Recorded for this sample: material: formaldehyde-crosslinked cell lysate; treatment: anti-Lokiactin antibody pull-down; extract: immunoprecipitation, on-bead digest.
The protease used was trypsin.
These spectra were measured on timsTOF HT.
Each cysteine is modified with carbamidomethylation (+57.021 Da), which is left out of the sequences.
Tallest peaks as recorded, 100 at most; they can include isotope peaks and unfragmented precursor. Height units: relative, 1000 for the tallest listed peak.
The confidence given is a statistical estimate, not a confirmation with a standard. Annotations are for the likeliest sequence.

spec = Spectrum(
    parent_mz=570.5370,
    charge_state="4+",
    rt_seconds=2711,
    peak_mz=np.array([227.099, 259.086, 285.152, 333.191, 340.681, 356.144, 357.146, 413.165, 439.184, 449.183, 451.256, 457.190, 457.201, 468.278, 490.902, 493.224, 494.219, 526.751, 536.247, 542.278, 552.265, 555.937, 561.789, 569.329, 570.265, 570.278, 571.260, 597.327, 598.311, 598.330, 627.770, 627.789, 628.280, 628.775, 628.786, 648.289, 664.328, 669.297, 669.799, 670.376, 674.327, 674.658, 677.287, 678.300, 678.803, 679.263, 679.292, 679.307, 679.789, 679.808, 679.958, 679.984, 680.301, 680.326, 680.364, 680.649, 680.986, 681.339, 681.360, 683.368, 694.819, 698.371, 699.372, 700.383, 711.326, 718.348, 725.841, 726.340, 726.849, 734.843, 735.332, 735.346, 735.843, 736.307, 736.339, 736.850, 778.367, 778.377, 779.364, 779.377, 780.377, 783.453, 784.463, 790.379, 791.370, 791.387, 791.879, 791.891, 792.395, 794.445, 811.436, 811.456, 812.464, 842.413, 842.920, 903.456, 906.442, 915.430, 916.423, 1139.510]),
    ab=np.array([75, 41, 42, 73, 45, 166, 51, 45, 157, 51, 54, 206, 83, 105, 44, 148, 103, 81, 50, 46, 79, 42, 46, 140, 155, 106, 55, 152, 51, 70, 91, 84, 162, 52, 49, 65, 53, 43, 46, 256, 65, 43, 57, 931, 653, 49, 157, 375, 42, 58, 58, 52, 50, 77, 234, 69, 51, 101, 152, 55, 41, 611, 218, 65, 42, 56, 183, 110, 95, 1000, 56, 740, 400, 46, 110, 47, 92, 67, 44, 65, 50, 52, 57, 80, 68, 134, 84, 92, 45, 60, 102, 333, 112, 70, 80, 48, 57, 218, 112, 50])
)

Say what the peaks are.
- 333.19: y2 +WK
- 493.22: y3 +C
- 679.29: y4 +W
- 778.37: y5 +V
- 915.43: y6 +H
- 526.75: y7^2+ +H
- 1139.51: y8 +S
- 627.77: y9^2+ +D
- 678.30: y10^2+ +T
- 734.84: y11^2+ +L
- 791.39: y12^2+ +I
- 906.44: y14^2+ +ET
- 679.98: y16^3+ +PE
- 468.28: b4
- 597.33: b5 +E
- 698.37: b6 +T
- 811.46: b7 +I
- 669.30: y10-18^2+
- 669.80: y10-17^2+
- 725.84: y11-18^2+
- 451.26: b4-17
- 680.36: b6-18
- 681.34: b6-17
- 340.68: b6-18^2+
- 794.45: b7-17
- 569.33: a5
- 670.38: a6
- 356.14: int(PEE)
- 457.19: int(PEET)
- 570.28: int(PEETI)
- 357.15: int(PEE) isotope
- 598.33: b5 isotope
- 678.80: y10^2+ isotope
- 679.31: y10^2+ 2nd isotope
- 679.81: y10^2+ 3rd isotope
- 699.37: b6 isotope
- 726.34: y11-18^2+ isotope
- 735.35: y11^2+ isotope
- 735.84: y11^2+ 2nd isotope
- 736.34: y11^2+ 3rd isotope
- 779.36: y5 isotope
- 779.38: y5 isotope
- 780.38: y5 2nd isotope
- 791.89: y12^2+ isotope
- 792.40: y12^2+ 2nd isotope
- 812.46: b7 isotope

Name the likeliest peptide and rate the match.
KIPEETILTDSHHVWCWK
Probability: 0.99
Close rivals: nothing close

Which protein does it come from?
Glucose import ATP-binding protein GlcV (NEF87_000727, A0ABY6HNI6), residues 318 to 335.